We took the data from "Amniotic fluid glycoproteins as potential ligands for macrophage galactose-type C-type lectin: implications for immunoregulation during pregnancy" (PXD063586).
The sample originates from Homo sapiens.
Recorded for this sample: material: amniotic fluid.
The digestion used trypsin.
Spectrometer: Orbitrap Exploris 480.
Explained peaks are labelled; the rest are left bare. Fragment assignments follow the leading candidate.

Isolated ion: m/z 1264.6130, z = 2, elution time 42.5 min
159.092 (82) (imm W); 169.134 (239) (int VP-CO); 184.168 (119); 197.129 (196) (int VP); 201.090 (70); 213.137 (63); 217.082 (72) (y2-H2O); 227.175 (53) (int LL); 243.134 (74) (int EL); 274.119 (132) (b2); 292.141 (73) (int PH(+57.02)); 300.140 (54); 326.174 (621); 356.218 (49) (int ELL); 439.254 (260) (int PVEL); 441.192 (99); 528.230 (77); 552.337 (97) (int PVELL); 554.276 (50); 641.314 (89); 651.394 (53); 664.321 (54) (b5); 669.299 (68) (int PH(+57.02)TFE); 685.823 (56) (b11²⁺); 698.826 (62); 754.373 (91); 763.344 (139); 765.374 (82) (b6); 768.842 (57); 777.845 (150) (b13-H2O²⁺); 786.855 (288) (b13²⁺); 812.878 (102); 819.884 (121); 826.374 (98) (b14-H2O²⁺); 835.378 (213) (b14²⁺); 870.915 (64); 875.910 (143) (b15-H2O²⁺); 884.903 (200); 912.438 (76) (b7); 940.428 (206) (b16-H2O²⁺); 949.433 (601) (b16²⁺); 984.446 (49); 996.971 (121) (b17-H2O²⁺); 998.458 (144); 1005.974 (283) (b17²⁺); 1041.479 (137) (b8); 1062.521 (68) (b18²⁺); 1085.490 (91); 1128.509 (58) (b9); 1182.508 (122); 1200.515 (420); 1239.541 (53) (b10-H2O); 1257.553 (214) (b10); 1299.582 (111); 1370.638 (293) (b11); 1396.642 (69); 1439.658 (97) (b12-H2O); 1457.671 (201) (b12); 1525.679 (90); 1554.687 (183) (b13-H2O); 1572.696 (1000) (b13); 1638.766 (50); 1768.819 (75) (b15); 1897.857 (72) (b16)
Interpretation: SWVPH(+57.02)TFESELSDPVELLVAES - 70%
Observed mass: 2527.211 Da